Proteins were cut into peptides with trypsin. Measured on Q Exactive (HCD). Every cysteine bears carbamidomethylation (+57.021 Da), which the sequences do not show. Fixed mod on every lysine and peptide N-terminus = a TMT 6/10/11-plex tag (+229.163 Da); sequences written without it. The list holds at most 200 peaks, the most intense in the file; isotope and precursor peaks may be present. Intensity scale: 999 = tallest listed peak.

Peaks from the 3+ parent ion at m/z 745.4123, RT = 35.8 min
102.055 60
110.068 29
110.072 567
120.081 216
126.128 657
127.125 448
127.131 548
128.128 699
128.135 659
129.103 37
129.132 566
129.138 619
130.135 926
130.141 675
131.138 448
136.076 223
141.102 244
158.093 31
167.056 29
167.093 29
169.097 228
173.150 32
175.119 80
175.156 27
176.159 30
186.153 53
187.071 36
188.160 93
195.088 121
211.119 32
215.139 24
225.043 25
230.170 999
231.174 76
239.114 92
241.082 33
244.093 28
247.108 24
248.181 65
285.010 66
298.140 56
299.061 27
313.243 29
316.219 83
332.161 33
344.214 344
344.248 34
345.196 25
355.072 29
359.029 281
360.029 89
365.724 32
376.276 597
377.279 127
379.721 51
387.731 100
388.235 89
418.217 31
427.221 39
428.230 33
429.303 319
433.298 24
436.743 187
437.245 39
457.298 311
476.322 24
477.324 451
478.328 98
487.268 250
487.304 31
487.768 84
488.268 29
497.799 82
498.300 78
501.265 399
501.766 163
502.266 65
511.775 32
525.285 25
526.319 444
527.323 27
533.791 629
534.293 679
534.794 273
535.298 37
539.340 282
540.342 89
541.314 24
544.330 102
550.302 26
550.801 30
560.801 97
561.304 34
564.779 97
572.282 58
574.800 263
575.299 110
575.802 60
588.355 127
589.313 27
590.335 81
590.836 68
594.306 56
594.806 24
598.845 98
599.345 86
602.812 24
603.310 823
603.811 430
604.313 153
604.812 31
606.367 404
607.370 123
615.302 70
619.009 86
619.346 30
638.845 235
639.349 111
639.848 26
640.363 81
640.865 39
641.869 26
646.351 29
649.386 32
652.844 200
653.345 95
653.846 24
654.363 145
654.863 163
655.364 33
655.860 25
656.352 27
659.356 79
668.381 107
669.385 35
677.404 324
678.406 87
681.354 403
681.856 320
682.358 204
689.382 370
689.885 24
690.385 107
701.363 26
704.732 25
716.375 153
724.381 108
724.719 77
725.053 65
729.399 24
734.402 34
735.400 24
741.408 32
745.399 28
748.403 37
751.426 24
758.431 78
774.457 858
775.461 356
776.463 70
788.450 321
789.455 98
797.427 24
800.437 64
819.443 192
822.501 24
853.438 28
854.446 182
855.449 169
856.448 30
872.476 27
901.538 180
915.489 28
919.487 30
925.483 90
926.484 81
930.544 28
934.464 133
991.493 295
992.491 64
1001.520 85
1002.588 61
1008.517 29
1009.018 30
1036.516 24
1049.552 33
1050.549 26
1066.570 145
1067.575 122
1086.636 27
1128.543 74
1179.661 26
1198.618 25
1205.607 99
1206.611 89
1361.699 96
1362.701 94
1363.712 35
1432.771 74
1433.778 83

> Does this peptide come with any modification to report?
No reportable modification.

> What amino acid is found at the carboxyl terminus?
Lysine, K.

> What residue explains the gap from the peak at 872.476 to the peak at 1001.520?
The observed gap, 129.044, agrees with the residue mass of glutamate (E), 129.043.

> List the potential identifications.
RVSGENEFGVGVPAETK (prob. 99%)

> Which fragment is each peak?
[(102.055, "immonium E"), (120.081, "immonium F"), (126.128, "tag reporter"), (127.125, "tag reporter"), (127.131, "tag reporter"), (128.128, "tag reporter"), (128.135, "tag reporter"), (129.132, "tag reporter"), (129.138, "tag reporter"), (130.135, "tag reporter"), (130.141, "tag reporter"), (131.138, "tag reporter"), (230.170, "cleaved tag"), (231.174, "cleaved tag iso1"), (298.140, "int. PAE"), (376.276, "y1"), (377.279, "y1 iso1"), (379.721, "b5^2"), (387.731, "y5^2"), (388.235, "y5^2 iso1"), (436.743, "b6^2"), (437.245, "b6^2 iso1"), (477.324, "y2"), (478.328, "y2 iso1"), (501.265, "b7^2"), (501.766, "b7^2 iso1"), (502.266, "b7^2 iso2"), (574.800, "b8^2"), (575.299, "b8^2 iso1"), (575.802, "b8^2 iso2"), (588.355, "y3-18"), (594.306, "b9-18^2"), (594.806, "b9-18^2 iso1"), (603.310, "b9^2"), (603.811, "b9^2 iso1"), (604.313, "b9^2 iso2"), (604.812, "b9^2 iso3"), (606.367, "y3"), (607.370, "y3 iso1"), (652.844, "b10^2"), (653.345, "b10^2 iso1"), (653.846, "b10^2 iso2"), (677.404, "y4"), (678.406, "y4 iso1"), (681.354, "b11^2"), (681.856, "b11^2 iso1"), (682.358, "b11^2 iso2"), (741.408, "b5-17"), (758.431, "b5"), (774.457, "y5"), (775.461, "y5 iso1"), (776.463, "y5 iso2"), (872.476, "b6"), (930.544, "y7"), (1001.520, "b7"), (1086.636, "y9"), (1205.607, "b9"), (1206.611, "b9 iso1"), (1361.699, "b11"), (1362.701, "b11 iso1"), (1363.712, "b11 iso2")]